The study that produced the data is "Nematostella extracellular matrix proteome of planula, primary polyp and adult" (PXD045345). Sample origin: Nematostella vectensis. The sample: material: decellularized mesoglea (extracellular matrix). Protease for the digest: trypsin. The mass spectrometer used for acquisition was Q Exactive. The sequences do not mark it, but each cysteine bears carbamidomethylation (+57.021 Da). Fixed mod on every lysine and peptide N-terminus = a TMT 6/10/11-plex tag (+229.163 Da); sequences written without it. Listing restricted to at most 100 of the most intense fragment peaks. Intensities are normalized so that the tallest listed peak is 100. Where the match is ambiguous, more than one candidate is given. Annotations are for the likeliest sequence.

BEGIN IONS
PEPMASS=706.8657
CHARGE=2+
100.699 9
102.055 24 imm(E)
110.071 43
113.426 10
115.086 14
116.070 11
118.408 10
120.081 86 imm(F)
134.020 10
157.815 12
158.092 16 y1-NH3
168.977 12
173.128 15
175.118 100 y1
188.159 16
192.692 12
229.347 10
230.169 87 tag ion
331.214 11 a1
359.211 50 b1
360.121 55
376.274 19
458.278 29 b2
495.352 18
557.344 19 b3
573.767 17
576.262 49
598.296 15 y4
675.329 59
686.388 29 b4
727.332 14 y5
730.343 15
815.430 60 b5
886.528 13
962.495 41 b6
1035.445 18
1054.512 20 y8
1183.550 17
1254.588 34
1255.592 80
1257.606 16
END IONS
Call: EVVEEFFER (99%)
Molecular formula: C62[13C]4H98N13[15N]O20; Calculated monoisotopic mass: 1411.7186 Da; Precursor error: -1.3 ppm; Matched intensity: 50%; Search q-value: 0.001; From protein: Uncharacterized protein (NEMVEDRAFT_v1g203970, A7RYE0); Protein positions: 223-231; Taxon: Nematostella vectensis; Neutral mass: 1411.717 Da; Residues whose order the peaks leave open: F7-E8